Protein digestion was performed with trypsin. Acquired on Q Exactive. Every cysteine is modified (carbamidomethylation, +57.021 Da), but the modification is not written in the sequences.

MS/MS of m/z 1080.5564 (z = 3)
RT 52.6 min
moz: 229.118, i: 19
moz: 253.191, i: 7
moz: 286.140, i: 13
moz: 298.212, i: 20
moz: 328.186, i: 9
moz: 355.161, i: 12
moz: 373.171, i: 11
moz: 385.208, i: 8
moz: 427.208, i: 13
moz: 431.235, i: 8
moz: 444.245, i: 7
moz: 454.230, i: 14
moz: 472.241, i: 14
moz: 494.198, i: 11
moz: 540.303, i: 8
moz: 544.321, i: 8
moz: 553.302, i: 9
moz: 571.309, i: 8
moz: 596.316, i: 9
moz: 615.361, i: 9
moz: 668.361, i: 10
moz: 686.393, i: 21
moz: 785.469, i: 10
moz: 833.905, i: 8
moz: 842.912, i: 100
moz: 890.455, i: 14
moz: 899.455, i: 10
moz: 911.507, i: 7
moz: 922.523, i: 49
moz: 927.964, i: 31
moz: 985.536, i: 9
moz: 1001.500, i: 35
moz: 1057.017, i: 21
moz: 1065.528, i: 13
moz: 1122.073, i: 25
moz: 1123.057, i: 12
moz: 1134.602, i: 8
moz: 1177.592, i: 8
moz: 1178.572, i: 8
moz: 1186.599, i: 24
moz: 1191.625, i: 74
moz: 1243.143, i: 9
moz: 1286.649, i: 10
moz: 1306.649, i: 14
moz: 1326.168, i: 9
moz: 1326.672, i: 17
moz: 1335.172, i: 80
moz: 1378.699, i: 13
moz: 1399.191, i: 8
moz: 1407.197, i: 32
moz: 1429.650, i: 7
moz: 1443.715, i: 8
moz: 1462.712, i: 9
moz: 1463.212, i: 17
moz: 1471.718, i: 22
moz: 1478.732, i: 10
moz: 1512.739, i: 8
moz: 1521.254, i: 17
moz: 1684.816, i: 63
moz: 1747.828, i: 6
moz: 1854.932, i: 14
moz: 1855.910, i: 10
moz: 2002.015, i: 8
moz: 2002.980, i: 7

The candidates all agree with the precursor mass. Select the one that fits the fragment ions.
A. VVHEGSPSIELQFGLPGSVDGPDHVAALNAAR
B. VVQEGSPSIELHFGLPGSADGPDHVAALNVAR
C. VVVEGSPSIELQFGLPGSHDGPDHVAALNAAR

Which one? C, VVVEGSPSIELQFGLPGSHDGPDHVAALNAAR. How many b and y ions does each candidate match? 11 for A, 1 for B and 31 for C.

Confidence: 99%
Fragment matches:
- y17^2+, 842.91
- y26^2+, 1335.17
- y12, 1191.63
- y17, 1684.82
- y9, 922.52
- y20^2+, 1001.50
- y28^2+, 1407.20
- y19^2+, 927.96
- y22^2+, 1122.07
- y23^2+, 1186.60
- y29^2+, 1471.72
- y21-17^2+, 1057.02
- y7, 686.39
- b3, 298.21
- internal-VE, 229.12
- y30^2+, 1521.25
- y29-17^2+, 1463.21
- y26-17^2+, 1326.67
- y13, 1306.65
- y18-18^2+, 890.46
- y19, 1854.93
- internal-VEG, 286.14
- y21^2+, 1065.53
- y27^2+, 1378.70
- internal-PGSHD, 494.20
- internal-VEGS, 373.17
- y25^2+, 1286.65
- y8, 785.47
- y18^2+, 899.46
- b7, 668.36
- y6, 615.36
- b6-18, 553.30
- y12^2+, 596.32
- y24^2+, 1243.14
- y26-18^2+, 1326.17
- internal-VVE, 328.19
- y29-18^2+, 1462.71
- y23-18^2+, 1177.59
- internal-VVEG, 385.21
- y20, 2002.02
- y4, 431.24
- internal-PSIEL, 540.30
- y5, 544.32
- b6, 571.31
- y14, 1443.72
- y15-18, 1512.74
- y11, 1134.60
- y17-18^2+, 833.91